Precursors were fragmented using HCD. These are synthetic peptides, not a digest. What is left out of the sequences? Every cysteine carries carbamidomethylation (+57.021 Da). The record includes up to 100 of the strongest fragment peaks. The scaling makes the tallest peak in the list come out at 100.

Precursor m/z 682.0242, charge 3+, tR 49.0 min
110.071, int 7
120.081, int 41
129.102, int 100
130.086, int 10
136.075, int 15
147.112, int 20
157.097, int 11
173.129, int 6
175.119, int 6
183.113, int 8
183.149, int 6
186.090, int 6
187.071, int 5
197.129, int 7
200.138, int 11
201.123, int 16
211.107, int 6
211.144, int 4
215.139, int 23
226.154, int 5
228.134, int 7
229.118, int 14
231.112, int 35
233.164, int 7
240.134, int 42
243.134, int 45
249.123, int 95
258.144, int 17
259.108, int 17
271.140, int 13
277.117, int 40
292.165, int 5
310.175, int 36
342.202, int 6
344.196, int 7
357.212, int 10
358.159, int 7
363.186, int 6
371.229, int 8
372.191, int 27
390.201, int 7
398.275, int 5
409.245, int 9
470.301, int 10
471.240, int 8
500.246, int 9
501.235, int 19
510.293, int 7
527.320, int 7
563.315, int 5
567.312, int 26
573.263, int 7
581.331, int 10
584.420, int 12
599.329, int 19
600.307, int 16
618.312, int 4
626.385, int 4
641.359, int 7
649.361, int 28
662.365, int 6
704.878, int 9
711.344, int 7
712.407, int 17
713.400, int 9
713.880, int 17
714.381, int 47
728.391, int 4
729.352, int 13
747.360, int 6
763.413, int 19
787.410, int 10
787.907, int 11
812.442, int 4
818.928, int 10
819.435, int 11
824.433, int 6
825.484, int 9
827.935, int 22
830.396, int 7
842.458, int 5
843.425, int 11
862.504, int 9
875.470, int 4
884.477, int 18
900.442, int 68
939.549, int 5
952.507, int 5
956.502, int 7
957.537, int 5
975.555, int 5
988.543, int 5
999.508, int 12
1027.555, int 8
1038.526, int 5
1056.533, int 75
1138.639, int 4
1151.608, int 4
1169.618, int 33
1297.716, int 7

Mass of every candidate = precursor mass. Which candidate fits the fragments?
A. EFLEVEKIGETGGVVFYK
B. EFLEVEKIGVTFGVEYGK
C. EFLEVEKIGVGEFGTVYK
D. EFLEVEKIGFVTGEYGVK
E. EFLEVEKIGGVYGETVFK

EFLEVEKIGVGEFGTVYK, listed as C. b and y ions that find a matching peak: 17 for A, 16 for B, 21 for C, 15 for D and 17 for E.

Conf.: almost certain
Ions assigned:
  147.112 y1
  310.175 y2
  409.245 y3
  510.293 y4
  567.312 y5
  714.381 y6
  843.425 y7
  900.442 y8
  999.508 y9
  1056.533 y10
  1169.618 y11
  1297.716 y12
  649.361 y12^2+
  713.880 y13^2+
  763.413 y14^2+
  827.935 y15^2+
  884.477 y16^2+
  277.117 b2
  390.201 b3
  618.312 b5
  747.360 b6
  129.102 y1-18
  130.086 y1-17
  292.165 y2-18
  1038.526 y10-18
  1151.608 y11-18
  704.878 y13-18^2+
  818.928 y15-18^2+
  875.470 y16-18^2+
  259.108 b2-18
  372.191 b3-18
  501.235 b4-18
  600.307 b5-18
  249.123 a2
  157.097 int(GV)
  173.129 int(TV-28)
  183.113 int(TV-18)
  187.071 int(GE)
  201.123 int(TV)
  211.107 int(EV-18)
  215.139 int(LE-28)
  229.118 int(EV)
  240.134 int(EK-18)
  243.134 int(LE)
  258.144 int(EK)
  342.202 int(LEV)
  357.212 int(VEK)
  358.159 int(EVE)
  371.229 int(EKI)
  398.275 int(KIGV)
  471.240 int(LEVE)
  120.081 imm F
  136.075 imm Y
  819.435 y15-18^2+ isotope